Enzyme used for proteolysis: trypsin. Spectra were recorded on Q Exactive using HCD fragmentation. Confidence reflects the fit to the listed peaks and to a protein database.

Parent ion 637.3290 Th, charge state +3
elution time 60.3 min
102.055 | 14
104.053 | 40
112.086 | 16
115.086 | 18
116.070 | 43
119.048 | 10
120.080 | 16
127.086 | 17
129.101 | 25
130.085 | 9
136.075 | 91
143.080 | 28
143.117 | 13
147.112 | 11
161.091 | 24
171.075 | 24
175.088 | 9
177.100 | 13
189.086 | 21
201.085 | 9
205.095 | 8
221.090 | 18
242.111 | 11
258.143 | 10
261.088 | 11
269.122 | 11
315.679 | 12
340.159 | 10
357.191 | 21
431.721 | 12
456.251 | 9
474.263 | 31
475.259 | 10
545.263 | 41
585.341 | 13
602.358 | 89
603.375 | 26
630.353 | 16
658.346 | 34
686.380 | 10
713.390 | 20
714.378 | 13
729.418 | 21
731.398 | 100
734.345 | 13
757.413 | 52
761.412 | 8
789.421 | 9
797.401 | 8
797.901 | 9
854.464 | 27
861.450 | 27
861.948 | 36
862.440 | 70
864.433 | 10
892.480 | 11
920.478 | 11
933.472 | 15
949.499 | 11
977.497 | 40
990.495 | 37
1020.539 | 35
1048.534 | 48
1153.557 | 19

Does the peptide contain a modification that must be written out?
Negative.

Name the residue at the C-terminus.
K, that is, lysine.

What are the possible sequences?
#1 STAERIVYGAMEGLREK [0.99]

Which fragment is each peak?
731.398: y6 | 136.075: Y immonium | 602.358: y5 | 862.440: y7 | 757.413: b7 | 1048.534: b10 | 545.263: b5 | 977.497: b9 | 104.053: M immonium | 990.495: y9 | 861.948: y15^2+ 13C | 1020.539: a10 | 658.346: b6 | 861.450: y15^2+ | 129.101: y1-H2O | 161.091: a2 | 171.075: b2-H2O | 189.086: b2 | 729.418: a7 | 713.390: y6-H2O | 1153.557: y10 | 221.090: int(YG) | 112.086: R-NH3 immonium | 630.353: a6 | 933.472: y8 | 102.055: E immonium | 714.378: y6-NH3 | 431.721: y7^2+ | 147.112: y1 | 949.499: a9 | 920.478: b8 | 892.480: a8 | 242.111: b3-H2O | 261.088: int(ME) | 258.143: y2-H2O | 130.085: y1-NH3 | 456.251: int(EGLR) | 201.085: int(AE) | 761.412: y13^2+